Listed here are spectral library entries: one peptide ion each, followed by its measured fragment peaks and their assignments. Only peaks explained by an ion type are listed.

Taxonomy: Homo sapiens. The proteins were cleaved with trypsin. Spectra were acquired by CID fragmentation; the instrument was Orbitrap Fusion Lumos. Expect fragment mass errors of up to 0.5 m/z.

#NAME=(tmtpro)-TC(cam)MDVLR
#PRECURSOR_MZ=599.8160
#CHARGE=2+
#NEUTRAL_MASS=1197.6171
mass/charge | Intensity % | Annotation
---: | ---: | ---:
175.2 | 7 | y1
288.2 | 3 | y2
387.4 | 71 | y3
388.4 | 4 | y3 iso1
566.3 | 7 | b2
567.2 | 3 | b2 iso1
590.9 | 34 | precursor-18(2+)
697.3 | 3 | b3
793.4 | 7 | y6
812.4 | 100 | b4
911.5 | 23 | b5
912.5 | 3 | b5 iso1
1024.6 | 29 | b6
1025.5 | 7 | b6 iso1
How sure: very strong

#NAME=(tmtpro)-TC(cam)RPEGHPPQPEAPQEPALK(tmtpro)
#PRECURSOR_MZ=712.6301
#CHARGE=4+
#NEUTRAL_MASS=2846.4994
mass/charge | Intensity % | Annotation
---: | ---: | ---:
366.8 | 24 | y4(2+)
451.4 | 41 | y1
452.4 | 6 | y1 iso1
543.9 | 61 | y7(2+)
564.4 | 31 | y2
571.9 | 34 | b7(2+)
579.3 | 8 | y8(2+)
588.1 | 36 | b13(3+)
635.4 | 12 | y3
694.5 | 29 | a3
706.3 | 32 | b16(3+)
732.6 | 100 | y4
733.5 | 29 | y4 iso1
738.5 | 18 | b17(3+)
799.9 | 67 | b19(3+)
846.0 | 13 | b12(2+)
853.6 | 10 | y13(2+)
861.5 | 11 | y5
881.4 | 91 | b13(2+)
988.6 | 6 | b6-17
989.6 | 8 | y6
994.0 | 9 | b15(2+)
1058.6 | 63 | b16(2+)
How sure: very strong

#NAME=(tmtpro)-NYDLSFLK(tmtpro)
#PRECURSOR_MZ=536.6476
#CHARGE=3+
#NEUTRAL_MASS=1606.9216
mass/charge | Intensity % | Annotation
---: | ---: | ---:
356.3 | 7 | y3(2+)
399.9 | 4 | y4(2+)
449.4 | 9 | b5(2+)
451.3 | 87 | y1
513.8 | 90 | y6(2+)
522.8 | 27 | b6(2+)
564.4 | 51 | y2
579.4 | 100 | b7(2+)
582.4 | 5 | b2
810.5 | 4 | b4
879.5 | 5 | b5-18
880.5 | 3 | b5-18 iso1
897.6 | 8 | b5
898.4 | 3 | b5 iso1
1044.6 | 5 | b6
1045.5 | 3 | b6 iso1
How sure: very strong